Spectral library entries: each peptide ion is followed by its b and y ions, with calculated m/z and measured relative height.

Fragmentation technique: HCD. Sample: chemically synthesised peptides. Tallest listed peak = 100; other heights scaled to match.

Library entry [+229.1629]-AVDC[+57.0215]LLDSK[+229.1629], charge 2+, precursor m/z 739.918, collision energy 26
301.21   19 <b1>
376.28   6 <y1>
400.28   18 <b2>
463.31   100 <y2>
515.30   69 <b3>
578.33   16 <y3>
675.33   8 <b4>
691.42   14 <y4>
788.42   13 <b5>
804.50   7 <y5>
901.50   12 <b6>
964.53   50 <y6>
1016.53   84 <b7>
1079.56   23 <y7>
1103.56   5 <b8>
1178.63   16 <y8>

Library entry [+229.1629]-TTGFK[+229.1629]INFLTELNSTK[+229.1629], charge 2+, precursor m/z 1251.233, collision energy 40
331.22   26 <b1>
376.28   100 <y1>
432.27   18 <b2>
477.32   36 <y2>
489.29   29 <b3>
564.36   55 <y3>
636.36   35 <b4>
678.40   47 <y4>
684.41   22 <b8^2>
740.95   16 <b9^2>
791.48   42 <y5>
856.00   16 <b11^2>
920.53   20 <y6>
993.61   97 <b5>
1021.57   23 <y7>
1106.70   31 <b6>
1134.66   10 <y8>
1220.74   56 <b7>
1281.73   7 <y9>
1367.81   27 <b8>
1395.77   16 <y10>
1480.89   12 <b9>
1581.94   7 <b10>
1710.98   12 <b11>

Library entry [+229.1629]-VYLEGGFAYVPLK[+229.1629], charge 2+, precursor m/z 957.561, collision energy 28
329.24   23 <b1>
376.28   19 <y1>
489.36   1 <y2>
492.30   15 <b2>
586.41   100 <y3>
605.39   15 <b3>
685.48   13 <y4>
734.43   20 <b4>
791.45   6 <b5>
919.58   10 <y6>
995.54   11 <b7>
1066.58   13 <b8>
1123.67   4 <y8>
1180.69   10 <y9>
1229.64   14 <b9>
1309.74   6 <y10>
1328.71   28 <b10>
1422.82   3 <y11>
1538.85   2 <b12>
1585.88   5 <y12>

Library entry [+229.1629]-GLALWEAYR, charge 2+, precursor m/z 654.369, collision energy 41
175.12   65 <y1>
287.19   30 <b1>
338.18   10 <y2>
400.28   36 <b2>
409.22   41 <y3>
471.31   77 <b3>
538.26   7 <y4>
584.40   100 <b4>
724.34   11 <y5>
770.48   37 <b5>
837.43   8 <y6>
899.52   34 <b6>
908.46   13 <y7>
970.56   11 <b7>
1021.55   5 <y8>

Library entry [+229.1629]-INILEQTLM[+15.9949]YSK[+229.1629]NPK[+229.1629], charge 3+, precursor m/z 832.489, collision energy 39
343.25   54 <b1>
376.28   61 <y1>
457.30   73 <b2>
472.82   8 <y4^2>
473.33   100 <y2>
516.33   12 <y5^2>
570.38   64 <b3>
587.37   20 <y3>
597.87   8 <y6^2>
683.47   44 <b4>
812.51   54 <b5>
940.57   27 <b6>
944.63   7 <y4>
1031.66   14 <y5>
1041.61   21 <b7>
1154.70   10 <b8>
1194.72   9 <y6>

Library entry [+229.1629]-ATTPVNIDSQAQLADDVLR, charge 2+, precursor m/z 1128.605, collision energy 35
175.12   14 <y1>
288.20   3 <y2>
301.21   18 <b1>
387.27   25 <y3>
402.26   24 <b2>
502.30   26 <y4>
503.30   36 <b3>
617.33   4 <y5>
688.36   5 <y6>
699.42   11 <b5>
801.45   4 <y7>
813.47   13 <b6>
877.46   1 <y16^2>
926.55   5 <b7>
929.51   3 <y8>
1000.54   7 <y9>
1041.58   16 <b8>
1128.60   100 <y10>
1215.63   36 <y11>
1256.67   3 <b10>
1327.71   4 <b11>
1330.66   12 <y12>
1443.74   6 <y13>
1455.76   4 <b12>
1557.79   9 <y14>
1568.85   2 <b13>
1639.89   1 <b14>
1656.86   2 <y15>
1753.91   27 <y16>
1754.91   20 <b15>
1854.96   4 <y17>
1869.94   2 <b16>
1956.00   6 <y18>

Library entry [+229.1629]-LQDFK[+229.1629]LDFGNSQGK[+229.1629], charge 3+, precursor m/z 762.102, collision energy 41
343.25   63 <b1>
376.28   32 <y1>
433.30   62 <y2>
471.31   31 <b2>
545.84   20 <b5^2>
561.36   20 <y3>
586.34   100 <b3>
602.38   9 <b6^2>
648.39   27 <y4>
659.89   62 <b7^2>
733.43   28 <b8^2>
761.94   6 <b9^2>
762.43   29 <y5>
776.45   4 <y10^2>
818.96   6 <b10^2>
819.45   27 <y6>
849.98   10 <y11^2>
862.47   4 <b11^2>
926.50   1 <b12^2>
966.52   33 <y7>
971.53   3 <y13^2>
1081.55   12 <y8>
1090.67   5 <b5>
1194.63   9 <y9>
1203.75   1 <b6>
1318.78   4 <b7>
1551.89   1 <y10>

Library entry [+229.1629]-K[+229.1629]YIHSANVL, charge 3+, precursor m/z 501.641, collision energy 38
132.10   7 <y1>
231.17   8 <y2>
294.22   3 <b1^2>
375.75   22 <b2^2>
432.29   87 <b3^2>
500.82   94 <b4^2>
544.34   57 <b5^2>
579.86   47 <b6^2>
587.43   4 <b1>
636.88   100 <b7^2>
686.41   2 <b8^2>
750.49   8 <b2>
863.58   10 <b3>